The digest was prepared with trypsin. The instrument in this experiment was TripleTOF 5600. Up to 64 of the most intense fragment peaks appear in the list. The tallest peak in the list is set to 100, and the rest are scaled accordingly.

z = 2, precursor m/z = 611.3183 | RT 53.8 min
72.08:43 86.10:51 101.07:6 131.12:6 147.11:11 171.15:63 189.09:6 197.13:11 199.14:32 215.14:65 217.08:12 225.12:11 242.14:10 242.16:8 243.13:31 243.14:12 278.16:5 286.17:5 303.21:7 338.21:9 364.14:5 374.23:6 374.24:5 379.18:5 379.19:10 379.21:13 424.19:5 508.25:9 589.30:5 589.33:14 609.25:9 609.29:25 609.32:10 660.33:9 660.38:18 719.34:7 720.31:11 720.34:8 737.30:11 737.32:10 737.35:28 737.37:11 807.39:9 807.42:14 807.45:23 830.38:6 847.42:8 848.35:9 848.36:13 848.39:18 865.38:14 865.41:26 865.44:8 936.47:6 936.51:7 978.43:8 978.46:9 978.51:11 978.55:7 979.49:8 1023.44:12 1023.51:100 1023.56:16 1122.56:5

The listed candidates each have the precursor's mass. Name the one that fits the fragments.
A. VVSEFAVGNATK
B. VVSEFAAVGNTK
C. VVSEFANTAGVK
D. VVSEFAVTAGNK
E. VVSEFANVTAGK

Option C, VVSEFANTAGVK. How many b and y ions does each candidate match? 9 for A, 9 for B, 12 for C, 9 for D and 9 for E.

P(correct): 0.99
Peak annotations: imm. V = 72.08, y1 = 147.11, a2 = 171.15, b2 = 199.14, b3 = 286.17, y3 = 303.21, int(SEF) = 364.14, y4 = 374.24, y6 = 589.33, y7 = 660.38, y8 = 807.42, b8-H2O = 830.38, b8 = 848.39, y9 = 936.47, y10 = 1023.51, y11 = 1122.56